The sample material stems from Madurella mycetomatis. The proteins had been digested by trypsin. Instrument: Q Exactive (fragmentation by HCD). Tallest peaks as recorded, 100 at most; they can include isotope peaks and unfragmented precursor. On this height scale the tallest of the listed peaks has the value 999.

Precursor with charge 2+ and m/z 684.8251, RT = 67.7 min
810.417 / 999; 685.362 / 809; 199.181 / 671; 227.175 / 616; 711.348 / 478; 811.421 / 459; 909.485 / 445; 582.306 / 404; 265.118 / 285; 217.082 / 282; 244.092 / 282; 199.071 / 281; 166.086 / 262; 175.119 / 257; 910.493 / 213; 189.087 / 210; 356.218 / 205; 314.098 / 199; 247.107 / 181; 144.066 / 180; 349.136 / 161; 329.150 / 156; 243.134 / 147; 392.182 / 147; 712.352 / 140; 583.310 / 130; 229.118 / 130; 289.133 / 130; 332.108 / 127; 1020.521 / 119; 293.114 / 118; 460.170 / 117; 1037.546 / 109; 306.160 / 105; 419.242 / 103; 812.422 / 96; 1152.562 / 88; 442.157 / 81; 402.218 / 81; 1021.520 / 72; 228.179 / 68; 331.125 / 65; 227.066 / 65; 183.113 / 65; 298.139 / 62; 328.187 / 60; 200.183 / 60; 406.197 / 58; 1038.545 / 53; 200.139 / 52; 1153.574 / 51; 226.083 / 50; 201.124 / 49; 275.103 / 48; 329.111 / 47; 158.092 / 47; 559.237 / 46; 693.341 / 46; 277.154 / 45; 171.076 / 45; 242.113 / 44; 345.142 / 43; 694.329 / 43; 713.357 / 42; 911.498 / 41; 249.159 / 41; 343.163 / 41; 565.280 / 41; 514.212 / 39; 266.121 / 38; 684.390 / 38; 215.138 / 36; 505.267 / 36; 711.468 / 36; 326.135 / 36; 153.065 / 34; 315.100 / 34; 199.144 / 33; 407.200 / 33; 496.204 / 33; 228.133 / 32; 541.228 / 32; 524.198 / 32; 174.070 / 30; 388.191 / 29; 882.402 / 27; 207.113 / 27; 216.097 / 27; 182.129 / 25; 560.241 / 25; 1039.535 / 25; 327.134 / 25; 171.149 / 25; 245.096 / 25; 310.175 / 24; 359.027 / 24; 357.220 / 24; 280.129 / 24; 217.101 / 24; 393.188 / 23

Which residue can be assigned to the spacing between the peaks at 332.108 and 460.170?
The observed gap, 128.062, agrees with the residue mass of glutamine (Q), 128.059.

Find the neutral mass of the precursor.
The calculation (m/z − 1.00728) × 2 returns 1367.636 Da.

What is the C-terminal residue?
Arginine, written R.

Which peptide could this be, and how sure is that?
DTDQVVEYLMR
Reliability: 99%
Other possibilities: nothing close

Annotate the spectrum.
y1 at 175.119, y2 at 306.160, y3 at 419.242, y4 at 582.306, y5 at 711.348, y6 at 810.417, y7 at 909.485, y8 at 1037.546, y9 at 1152.562, b2 at 217.082, b3 at 332.108, b4 at 460.170, b5 at 559.237, y1-NH3 at 158.092, y2-NH3 at 289.133, y3-NH3 at 402.218, y4-NH3 at 565.280, y5-H2O at 693.341, y5-NH3 at 694.329, y8-NH3 at 1020.521, b2-H2O at 199.071, b3-H2O at 314.098, b4-H2O at 442.157, b5-H2O at 541.228, a2 at 189.087, internal-VV-CO at 171.149, internal-VV at 199.144, internal-QV-CO at 200.139, internal-VE-CO at 201.124, internal-DQ-CO at 216.097, internal-QV at 228.133, internal-VE at 229.118, internal-DQ at 244.092, internal-YL-CO at 249.159, internal-EY-CO at 265.118, internal-EY-H2O at 275.103, internal-YL at 277.154, internal-EY at 293.114, internal-VVE-H2O at 310.175, internal-VVE at 328.187, internal-DQV at 343.163, internal-TDQ at 345.142, internal-VEY at 392.182, internal-EYL at 406.197, internal-VEYL at 505.267, internal-DQ iso1 at 245.096, internal-EY-CO iso1 at 266.121, b3-H2O iso1 at 315.100, internal-VEY iso1 at 393.188, internal-EYL iso1 at 407.200, b5 iso1 at 560.241, y4 iso1 at 583.310, y5 iso1 at 712.352, y5 iso2 at 713.357, y6 iso1 at 811.421, y6 iso2 at 812.422, y7 iso1 at 910.493, y7 iso2 at 911.498, y8-NH3 iso1 at 1021.520, y8 iso1 at 1038.545, y9 iso1 at 1153.574

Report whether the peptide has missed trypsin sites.
No site was missed.